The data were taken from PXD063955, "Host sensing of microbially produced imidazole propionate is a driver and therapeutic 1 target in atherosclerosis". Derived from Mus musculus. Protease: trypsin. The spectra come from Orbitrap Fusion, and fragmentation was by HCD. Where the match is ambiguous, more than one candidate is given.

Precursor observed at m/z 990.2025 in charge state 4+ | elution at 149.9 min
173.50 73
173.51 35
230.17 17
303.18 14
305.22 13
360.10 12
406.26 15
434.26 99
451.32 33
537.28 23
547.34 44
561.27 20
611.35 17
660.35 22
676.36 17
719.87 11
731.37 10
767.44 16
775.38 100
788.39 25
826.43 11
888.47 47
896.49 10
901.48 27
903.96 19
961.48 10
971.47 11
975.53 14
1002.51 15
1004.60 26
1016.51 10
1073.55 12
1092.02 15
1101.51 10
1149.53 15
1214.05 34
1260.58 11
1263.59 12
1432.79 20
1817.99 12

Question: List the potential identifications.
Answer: [TMTpro]-EPEDINADDEVEDTC[Carbamidomethyl]DNK[TMTpro]EDDLGAVEEQR
ID confidence: 99%
Lower-ranked matches: n/a

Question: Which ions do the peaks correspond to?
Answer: 303.18 y2, 561.27 y4, 731.37 y6, 788.39 y7, 901.48 y8, 1016.51 y9, 1260.58 y11, 903.96 y13++, 961.48 y14++, 1092.02 y16++, 1149.53 y17++, 1214.05 y18++, 1263.59 y19++, 434.26 b1, 660.35 b3, 775.38 b4, 888.47 b5, 1002.51 b6, 1073.55 b7, 406.26 a1, 360.10 internal DDE, 305.22 whole tag

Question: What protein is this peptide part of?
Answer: Oxysterol-binding protein (Osbpl11, G5E8A0), residues 350 to 378.

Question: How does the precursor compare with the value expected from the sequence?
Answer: The theoretical m/z is 990.2032, which gives an error of -0.7 ppm.

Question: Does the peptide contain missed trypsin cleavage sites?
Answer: It contains 1, located after K18.

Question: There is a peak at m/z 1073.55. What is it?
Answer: The ion b7 gives the peak at m/z 1073.55; it corresponds to the first 7 residues (EPEDINA), charge 1+.